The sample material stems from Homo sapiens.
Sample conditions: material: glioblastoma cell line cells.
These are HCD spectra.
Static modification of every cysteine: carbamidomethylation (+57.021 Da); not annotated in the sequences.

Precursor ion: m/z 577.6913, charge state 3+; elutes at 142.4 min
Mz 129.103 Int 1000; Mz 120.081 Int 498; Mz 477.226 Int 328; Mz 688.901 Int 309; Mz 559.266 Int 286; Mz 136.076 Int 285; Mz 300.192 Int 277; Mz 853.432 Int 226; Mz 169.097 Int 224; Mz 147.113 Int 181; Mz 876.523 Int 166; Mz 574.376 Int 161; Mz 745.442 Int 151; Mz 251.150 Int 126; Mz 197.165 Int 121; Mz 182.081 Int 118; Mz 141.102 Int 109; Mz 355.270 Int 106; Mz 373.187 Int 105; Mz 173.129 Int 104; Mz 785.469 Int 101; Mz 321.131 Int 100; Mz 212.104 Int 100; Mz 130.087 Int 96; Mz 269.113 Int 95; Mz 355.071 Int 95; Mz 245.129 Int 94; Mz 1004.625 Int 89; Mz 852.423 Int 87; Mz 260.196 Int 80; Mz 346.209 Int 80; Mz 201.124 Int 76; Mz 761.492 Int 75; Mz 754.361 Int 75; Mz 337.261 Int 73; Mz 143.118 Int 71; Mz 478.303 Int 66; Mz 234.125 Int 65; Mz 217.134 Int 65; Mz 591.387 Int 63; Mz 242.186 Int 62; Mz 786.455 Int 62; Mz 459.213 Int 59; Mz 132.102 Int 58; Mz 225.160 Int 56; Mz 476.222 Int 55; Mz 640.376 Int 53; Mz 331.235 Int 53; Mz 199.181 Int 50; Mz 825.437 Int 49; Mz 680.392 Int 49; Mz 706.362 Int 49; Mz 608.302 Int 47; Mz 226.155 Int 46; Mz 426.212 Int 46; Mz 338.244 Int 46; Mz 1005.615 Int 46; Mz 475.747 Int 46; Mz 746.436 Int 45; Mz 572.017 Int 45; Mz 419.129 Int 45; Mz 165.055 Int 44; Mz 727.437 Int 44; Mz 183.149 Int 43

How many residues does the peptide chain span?
Length: 15 residues.

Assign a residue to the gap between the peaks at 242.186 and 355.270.
Gap of 113.084 observed, consistent with residue mass 113.084 for leucine or isoleucine (L/I).

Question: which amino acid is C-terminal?
K, that is, lysine.

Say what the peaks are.
120.08 = F immonium, 129.10 = y1-H2O, 130.09 = y1-NH3, 147.11 = y1, 225.16 = b2-NH3, 242.19 = b2, 260.20 = y2, 331.24 = y3, 337.26 = b3-H2O, 338.24 = b3-NH3, 355.27 = b3, 373.19 = int(PFQ), 478.30 = y4, 572.02 = prec-NH3(3+), 591.39 = y5, 640.38 = y11(2+), 680.39 = y12-NH3(2+), 688.90 = y12(2+), 745.44 = y13(2+), 761.49 = y7, 876.52 = y8

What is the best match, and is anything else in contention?
KLLPFQKDGIIFALK
Posterior probability: 0.99

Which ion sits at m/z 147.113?
At m/z 147.113 the ion is y1, which denotes the last residue (K), charge 1+.

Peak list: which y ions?
y1, y2, y3, y4, y5, y7, y8, y11, y12 and y13.